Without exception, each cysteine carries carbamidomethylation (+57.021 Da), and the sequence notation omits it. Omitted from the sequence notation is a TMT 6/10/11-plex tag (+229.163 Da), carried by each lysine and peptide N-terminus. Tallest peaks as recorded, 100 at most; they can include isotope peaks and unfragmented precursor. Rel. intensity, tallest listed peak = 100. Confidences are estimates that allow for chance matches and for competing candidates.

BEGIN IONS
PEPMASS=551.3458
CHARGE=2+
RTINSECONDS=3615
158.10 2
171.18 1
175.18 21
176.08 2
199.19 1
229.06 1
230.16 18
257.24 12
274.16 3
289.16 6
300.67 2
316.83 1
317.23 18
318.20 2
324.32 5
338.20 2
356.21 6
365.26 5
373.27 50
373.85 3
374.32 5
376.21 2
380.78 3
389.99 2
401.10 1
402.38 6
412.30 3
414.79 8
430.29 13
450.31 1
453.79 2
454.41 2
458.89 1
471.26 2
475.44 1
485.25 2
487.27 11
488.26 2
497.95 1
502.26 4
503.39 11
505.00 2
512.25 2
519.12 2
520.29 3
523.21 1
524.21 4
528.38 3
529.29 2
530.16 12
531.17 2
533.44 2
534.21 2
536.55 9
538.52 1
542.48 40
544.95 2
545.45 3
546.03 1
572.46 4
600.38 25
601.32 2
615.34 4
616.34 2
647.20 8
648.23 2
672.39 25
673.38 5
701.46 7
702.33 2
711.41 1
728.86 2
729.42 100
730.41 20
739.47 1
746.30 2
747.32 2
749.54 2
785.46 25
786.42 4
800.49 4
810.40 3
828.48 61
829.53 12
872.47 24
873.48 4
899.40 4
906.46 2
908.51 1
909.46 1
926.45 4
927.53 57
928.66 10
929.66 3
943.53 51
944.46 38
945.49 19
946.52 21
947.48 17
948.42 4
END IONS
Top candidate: SIGIEVVR, probability 0.99
Calculated mass: 1100.6756 Da
Precursor mass error: +1.3 ppm
Explained intensity: 61%
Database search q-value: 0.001
Marked peaks:
y1 175.18
y2-NH3 257.24
y2 274.16
a1 289.16
b1 317.23
y3-NH3 356.21
y3 373.27
a2 402.38
b2-H2O 412.30
b2 430.29
b3 487.27
b3 M+1 488.26
y4 502.26
precursor-H2O^2+ 542.48
b4 600.38
b4 M+1 601.32
y5 615.34
y5 M+1 616.34
y6 672.39
y6 M+1 673.38
a5 701.46
b5 729.42
b5 M+1 730.41
y7 785.46
y7 M+1 786.42
a6 800.49
b6-H2O 810.40
b6 828.48
b6 M+1 829.53
b7 927.53
b7 M+1 928.66

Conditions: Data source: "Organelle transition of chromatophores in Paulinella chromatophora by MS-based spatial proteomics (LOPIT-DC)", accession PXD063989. The sample derives from Paulinella chromatophora. Conditions of this sample: material: cells; channels: 10 differential centrifugation fractions plus whole cell lysate. The proteins underwent trypsin digestion. Spectra were acquired by CID fragmentation; the instrument was Orbitrap Fusion Lumos. The fragment scans are low resolution (about ±0.5 m/z).